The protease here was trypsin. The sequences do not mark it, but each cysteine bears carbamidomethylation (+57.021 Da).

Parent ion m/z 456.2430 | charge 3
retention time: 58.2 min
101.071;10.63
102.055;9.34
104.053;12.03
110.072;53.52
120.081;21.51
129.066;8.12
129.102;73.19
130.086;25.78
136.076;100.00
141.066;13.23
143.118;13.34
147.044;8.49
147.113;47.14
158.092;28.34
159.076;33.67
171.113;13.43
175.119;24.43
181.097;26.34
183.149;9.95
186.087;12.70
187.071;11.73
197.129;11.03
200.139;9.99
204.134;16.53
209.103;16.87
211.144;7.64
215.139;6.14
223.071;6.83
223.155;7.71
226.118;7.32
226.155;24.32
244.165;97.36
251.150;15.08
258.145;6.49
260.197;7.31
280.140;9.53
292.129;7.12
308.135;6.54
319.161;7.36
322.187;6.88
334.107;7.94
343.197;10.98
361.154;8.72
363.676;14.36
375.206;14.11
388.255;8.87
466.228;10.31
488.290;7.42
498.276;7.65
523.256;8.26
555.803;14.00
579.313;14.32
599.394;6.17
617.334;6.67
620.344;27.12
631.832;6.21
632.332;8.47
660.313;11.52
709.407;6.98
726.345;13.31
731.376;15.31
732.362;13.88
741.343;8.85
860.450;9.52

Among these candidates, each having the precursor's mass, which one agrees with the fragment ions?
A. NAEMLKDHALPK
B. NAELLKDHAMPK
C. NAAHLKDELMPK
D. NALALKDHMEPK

Option C. Ion matches (b and y): 3 for A, 4 for B, 9 for C and 3 for D.

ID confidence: high
Annotation:
147.11	y1
244.17	y2
375.21	y3
488.29	y4
617.33	y5
732.36	y6
860.45	y7
555.80	y9(2+)
186.09	b2
129.10	y1-H2O
130.09	y1-NH3
226.16	y2-H2O
158.09	a2
280.14	AAH internal
322.19	AHL internal
102.06	imm E
104.05	imm M
110.07	imm H